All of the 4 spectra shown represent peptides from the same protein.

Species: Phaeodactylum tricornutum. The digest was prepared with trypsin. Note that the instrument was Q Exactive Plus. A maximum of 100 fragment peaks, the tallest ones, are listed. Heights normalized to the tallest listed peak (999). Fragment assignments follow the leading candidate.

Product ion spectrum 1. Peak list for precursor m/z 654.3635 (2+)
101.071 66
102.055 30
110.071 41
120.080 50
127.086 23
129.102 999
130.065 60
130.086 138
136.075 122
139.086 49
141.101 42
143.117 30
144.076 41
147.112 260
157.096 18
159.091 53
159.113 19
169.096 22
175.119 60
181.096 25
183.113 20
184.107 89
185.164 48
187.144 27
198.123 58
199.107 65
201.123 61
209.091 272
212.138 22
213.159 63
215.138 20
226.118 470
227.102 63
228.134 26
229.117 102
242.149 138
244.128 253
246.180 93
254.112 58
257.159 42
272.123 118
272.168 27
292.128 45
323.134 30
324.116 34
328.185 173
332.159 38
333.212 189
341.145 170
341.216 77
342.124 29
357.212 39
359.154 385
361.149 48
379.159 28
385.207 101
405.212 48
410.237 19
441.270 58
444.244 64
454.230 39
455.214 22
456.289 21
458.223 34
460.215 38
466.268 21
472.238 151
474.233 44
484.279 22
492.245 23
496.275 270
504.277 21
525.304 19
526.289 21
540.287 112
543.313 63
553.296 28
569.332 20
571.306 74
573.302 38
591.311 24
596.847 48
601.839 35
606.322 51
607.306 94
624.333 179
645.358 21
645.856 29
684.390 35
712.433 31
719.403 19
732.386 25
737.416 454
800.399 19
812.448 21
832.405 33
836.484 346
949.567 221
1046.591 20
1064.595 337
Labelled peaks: y1 +K (147.11), y2 +V (246.18), y3 +S (333.21), y4 +Y (496.28), y5 +Q (624.33), y6 +I (737.42), y7 +V (836.48), y8 +L (949.57), y9 +D (1064.60), y10++ +K (596.85), b2 +DK (244.13), b3 +D (359.15), b4 +L (472.24), b5 +V (571.31), b6 +I (684.39), b7 +Q (812.45), y1-H2O (129.10), y1-NH3 (130.09), y5-H2O (606.32), y5-NH3 (607.31), y6-H2O (719.40), y9-H2O (1046.59), b2-H2O (226.12), b2-NH3 (227.10), b3-H2O (341.15), b3-NH3 (342.12), b4-H2O (454.23), b4-NH3 (455.21), b5-H2O (553.30), a4 (444.24), a5 (543.31), parent-H2O++ (645.36), int(LV-CO) (185.16), int(DL-CO) (201.12), int(LV) (213.16), int(DL) (229.12), int(IQ) (242.15), int(QY) (292.13), int(DLV) (328.19), int(VIQ) (341.22), int(KDL) (357.21), int(QYS-H2O) (361.15), int(QYS) (379.16), int(IQY) (405.21), int(DLVI) (441.27), int(IQYS) (492.25), int(VIQY) (504.28), immonium Q (101.07), immonium Y (136.08), parent-H2O++ M+1 (645.86)
Peptide candidates:
* DKDLVIQYSVK, probability 0.99

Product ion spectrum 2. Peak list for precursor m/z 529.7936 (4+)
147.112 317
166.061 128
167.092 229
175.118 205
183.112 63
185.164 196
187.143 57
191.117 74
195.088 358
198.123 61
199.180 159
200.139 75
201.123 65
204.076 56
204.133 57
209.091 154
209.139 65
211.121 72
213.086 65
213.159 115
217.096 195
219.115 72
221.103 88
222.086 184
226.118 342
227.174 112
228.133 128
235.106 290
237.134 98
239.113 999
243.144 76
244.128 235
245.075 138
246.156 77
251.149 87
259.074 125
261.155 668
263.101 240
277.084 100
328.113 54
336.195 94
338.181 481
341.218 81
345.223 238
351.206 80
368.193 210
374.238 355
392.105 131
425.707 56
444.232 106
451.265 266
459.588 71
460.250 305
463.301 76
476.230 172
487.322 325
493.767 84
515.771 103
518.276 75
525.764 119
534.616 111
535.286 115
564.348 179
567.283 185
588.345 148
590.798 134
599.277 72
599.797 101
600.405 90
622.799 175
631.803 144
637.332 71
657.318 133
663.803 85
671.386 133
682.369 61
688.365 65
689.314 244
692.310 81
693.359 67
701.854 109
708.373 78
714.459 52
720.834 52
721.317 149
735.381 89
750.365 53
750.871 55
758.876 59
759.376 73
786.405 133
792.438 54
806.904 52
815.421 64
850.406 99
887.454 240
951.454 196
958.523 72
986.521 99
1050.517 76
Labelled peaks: y1 +K (147.11), y2 +N (261.16), y3 +I (374.24), y4 +L (487.32), y5 +L (600.41), y8 +DEN (958.52), y12++ (708.37), y13+++ +H (518.28), b2 +TH (239.11), b3 +V (338.18), b4 +I (451.27), b5 +L (564.35), b6++ +H (351.21), b9++ +SNQ (515.77), b11++ +KD (637.33), b12++ +E (701.85), b13++ +N (758.88), b14++ +L (815.42), y2-H2O (243.14), y2-NH3 (244.13), b2-H2O (221.10), b13-NH3++ (750.37), b14-NH3++ (806.90), a2 (211.12), int(NLL) (341.22), int(HVIL) (463.30), b13-NH3++ M+1 (750.87), b13++ M+1 (759.38)
Peptide candidates:
* THVILHSNQKDENLLINK, probability 0.99
Likely co-fragmented peptide: FDEM[+15.9949]VTDM[+15.9949]KDVAR, charge 3, m/z 530.24; its peaks: y1 (175.12), y2 (246.16), b2 (263.10), y3 (345.22), y4 (460.25), y5 (588.35), y6 (735.38), y7 (850.41), y8 (951.45), y9 (1050.52)

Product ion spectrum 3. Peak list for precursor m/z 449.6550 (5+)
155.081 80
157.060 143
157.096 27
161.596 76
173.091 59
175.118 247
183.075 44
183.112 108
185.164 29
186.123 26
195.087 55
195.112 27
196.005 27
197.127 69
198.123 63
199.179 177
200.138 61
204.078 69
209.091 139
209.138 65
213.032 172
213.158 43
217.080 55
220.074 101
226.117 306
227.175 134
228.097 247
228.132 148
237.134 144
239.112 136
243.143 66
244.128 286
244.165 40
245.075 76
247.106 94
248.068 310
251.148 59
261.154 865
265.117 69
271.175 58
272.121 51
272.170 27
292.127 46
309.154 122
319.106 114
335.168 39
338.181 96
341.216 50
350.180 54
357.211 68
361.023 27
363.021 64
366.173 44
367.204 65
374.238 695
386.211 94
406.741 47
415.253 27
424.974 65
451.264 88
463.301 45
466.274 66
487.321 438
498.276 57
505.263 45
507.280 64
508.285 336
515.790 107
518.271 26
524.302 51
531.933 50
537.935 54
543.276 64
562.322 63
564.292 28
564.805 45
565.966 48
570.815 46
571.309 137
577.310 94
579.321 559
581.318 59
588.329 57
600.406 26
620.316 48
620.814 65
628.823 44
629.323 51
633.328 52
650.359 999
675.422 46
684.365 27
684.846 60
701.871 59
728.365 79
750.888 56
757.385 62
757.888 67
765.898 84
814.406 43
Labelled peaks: y2 +NK (261.15), y3 +I (374.24), y4 +L (487.32), y4++ (244.17), y5 +L (600.41), y13+++ (518.27), b3 +KTH (367.20), b4 +V (466.27), b7++ +ILH (415.25), b9++ +SN (515.79), b13++ (765.90), y2-H2O (243.14), y2-NH3 (244.13), y3-NH3 (357.21), b3-NH3 (350.18), b7-NH3++ (406.74), b9-NH3++ (507.28), b10-H2O++ (570.82), b10-NH3++ (571.31), b13-NH3++ (757.39), b14-NH3++ (814.41), int(THV) (338.18), int(NLL) (341.22), int(HVIL) (463.30), b13-NH3++ M+1 (757.89)
Peptide candidates:
* KTHVILHSNQKDENLLINK, probability 0.99
Likely co-fragmented peptide: SC[+57.0215]AAGYIR, charge 2, m/z 449.22; its peaks: y1 (175.12), b2 (248.07), b3 (319.11), y3 (451.26), y4 (508.29), y5 (579.32), y6 (650.36)

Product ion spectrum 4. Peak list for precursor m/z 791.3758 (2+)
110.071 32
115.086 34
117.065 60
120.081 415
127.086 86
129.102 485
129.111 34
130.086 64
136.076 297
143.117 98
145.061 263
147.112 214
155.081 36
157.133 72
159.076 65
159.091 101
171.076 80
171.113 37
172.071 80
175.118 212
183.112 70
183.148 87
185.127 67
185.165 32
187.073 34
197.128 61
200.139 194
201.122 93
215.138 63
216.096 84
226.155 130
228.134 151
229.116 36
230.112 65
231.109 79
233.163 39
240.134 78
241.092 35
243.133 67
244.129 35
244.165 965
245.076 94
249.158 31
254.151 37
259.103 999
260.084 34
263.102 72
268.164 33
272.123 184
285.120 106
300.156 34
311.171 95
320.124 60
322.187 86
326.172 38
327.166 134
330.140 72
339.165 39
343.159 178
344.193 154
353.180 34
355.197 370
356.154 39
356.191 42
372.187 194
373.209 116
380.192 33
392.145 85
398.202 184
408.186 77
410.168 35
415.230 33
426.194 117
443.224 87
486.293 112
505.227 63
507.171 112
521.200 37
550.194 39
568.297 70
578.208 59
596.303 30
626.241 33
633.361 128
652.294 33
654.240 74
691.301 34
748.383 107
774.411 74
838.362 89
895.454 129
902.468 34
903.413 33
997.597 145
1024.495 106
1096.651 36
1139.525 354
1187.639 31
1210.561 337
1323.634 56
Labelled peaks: y1 +K (147.11), y2 +P (244.17), y3 +E (373.21), y4 +L (486.29), y5 +F (633.36), y6 +D (748.38), y7 +F (895.45), y8 +E (1024.50), y9 +D (1139.53), y10 +A (1210.56), y11 +L (1323.63), b2 +SG (145.06), b3 +N (259.10), b4 +L (372.19), b5 +A (443.22), y1-H2O (129.10), y1-NH3 (130.09), y2-H2O (226.16), y3-H2O (355.20), b3-H2O (241.09), b5-NH3 (426.19), a2 (117.07), a3 (231.11), a4 (344.19), a5 (415.23), int(LA-CO) (157.13), int(AD-CO) (159.08), int(GN) (172.07), int(LA) (185.13), int(AD) (187.07), int(NL-CO) (200.14), int(LE-CO) (215.14), int(NL) (228.13), int(LE) (243.13), int(DE) (245.08), int(FD) (263.10), int(LAD) (300.16), int(GNLA) (356.19), int(DEF) (392.15), int(FDF) (410.17), int(DFLE) (505.23), int(DEFD) (507.17), immonium F (120.08)
Peptide candidates:
* SGNLADEFDFLEPK, probability 0.99

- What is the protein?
  Calreticulin (PHATRDRAFT_41172, B7GDH4).

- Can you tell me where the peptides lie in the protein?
  DKDLVIQYSVK (91-101), KTHVILHSNQKDENLLINK (148-166), THVILHSNQKDENLLINK (149-166), SGNLADEFDFLEPK (200-213).

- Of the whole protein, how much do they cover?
  Of the 390 residues in the protein, the peptides cover 44, or 11%.